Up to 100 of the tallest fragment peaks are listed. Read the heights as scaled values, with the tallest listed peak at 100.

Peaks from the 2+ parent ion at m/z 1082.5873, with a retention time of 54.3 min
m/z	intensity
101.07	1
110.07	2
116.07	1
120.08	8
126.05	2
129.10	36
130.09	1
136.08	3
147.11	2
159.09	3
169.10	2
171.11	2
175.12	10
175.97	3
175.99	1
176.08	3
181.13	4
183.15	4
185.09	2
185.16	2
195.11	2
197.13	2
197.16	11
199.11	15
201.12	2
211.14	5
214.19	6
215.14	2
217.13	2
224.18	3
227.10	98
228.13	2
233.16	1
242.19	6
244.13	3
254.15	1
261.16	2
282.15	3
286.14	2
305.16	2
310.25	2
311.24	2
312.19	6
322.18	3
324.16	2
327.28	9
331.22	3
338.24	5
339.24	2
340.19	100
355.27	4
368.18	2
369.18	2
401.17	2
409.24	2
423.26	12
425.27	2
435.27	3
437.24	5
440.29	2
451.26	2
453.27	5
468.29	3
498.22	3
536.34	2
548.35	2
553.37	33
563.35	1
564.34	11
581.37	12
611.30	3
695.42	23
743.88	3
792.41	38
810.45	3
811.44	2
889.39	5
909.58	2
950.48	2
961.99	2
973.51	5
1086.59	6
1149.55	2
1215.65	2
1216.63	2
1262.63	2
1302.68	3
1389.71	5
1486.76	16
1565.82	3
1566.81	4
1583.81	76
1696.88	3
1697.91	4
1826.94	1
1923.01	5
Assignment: KIPEIPPSSEIYDFIIFR, probability 99%
Modified residues: none
Calculated mass: 2163.1616 Da
Precursor mass error: -0.7 ppm
Explained intensity: 60%
Backbone bonds with an ion: 15 of 17
Observed mass: 2163.160 Da
Residues whose order the peaks leave open: K1-I2, I16-F17
Ions assigned:
ion	m/z
y1	175.12
y3	435.27
y4	548.35
y5	695.42
y6	810.45
y7	973.51
y8	1086.59
y9	1215.65
y10	1302.68
y11	1389.71
y12	1486.76
y12 2+	743.88
y13	1583.81
y13 2+	792.41
y14	1696.88
y16	1923.01
y16 2+	961.99
b2	242.19
b3	339.24
b4	468.29
b5	581.37
y2-NH3	305.16
y13-H2O	1565.82
y13-NH3	1566.81
b2-H2O	224.18
b4-NH3	451.26
b5-H2O	563.35
b5-NH3	564.34
a2	214.19
a3	311.24
a4	440.29
a5	553.37
PPS internal	282.15
IPE-H2O internal	322.18
IPE internal	340.19
PPSS internal	369.18
PSSE internal	401.17
PEIP internal	437.24
IPEI internal	453.27
PPSSE internal	498.22
PPSSEI internal	611.30
imm F	120.08
imm Y	136.08

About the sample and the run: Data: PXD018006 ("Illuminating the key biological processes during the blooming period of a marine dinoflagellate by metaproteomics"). The sample comes from Prorocentrum donghaiense. Sample conditions: material: cells (field phytoplankton); setting: coastal sea, dinoflagellate bloom area; extract: tryptic peptides, high-pH reversed-phase fraction. Digestion protease: trypsin. Fragmentation was carried out by HCD, with Q Exactive HF as the instrument.